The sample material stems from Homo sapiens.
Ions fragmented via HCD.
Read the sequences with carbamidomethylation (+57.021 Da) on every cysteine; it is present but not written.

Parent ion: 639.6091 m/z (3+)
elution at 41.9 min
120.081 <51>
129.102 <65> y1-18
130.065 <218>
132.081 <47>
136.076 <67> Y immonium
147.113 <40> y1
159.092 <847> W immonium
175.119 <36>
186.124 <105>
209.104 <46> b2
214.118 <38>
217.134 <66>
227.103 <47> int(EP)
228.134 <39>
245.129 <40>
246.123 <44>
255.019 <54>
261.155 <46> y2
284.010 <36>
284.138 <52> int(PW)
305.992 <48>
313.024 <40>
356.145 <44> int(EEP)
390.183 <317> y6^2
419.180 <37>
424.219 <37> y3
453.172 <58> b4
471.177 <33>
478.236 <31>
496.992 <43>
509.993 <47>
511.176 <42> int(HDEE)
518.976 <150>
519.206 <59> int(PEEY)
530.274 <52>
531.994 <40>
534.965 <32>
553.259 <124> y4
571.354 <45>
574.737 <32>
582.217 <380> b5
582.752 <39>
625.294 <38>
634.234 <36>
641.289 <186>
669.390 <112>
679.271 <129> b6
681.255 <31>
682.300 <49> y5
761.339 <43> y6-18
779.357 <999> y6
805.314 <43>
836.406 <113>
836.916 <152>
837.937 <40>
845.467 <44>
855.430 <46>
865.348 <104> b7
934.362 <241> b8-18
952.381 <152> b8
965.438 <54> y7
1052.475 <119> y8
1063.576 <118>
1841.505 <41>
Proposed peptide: AHDEEPWSWPEEYNK [confident]
Formula: C87H113N21O29
Monoisotopic mass: 1915.8013 Da
Matched intensity: 63%
Cleavages seen: 12 of 14
Protein: Melanoma-associated antigen E2 (MAGEE2, Q8TD90)
Residues whose order the peaks leave open: A1-H2, D3-E4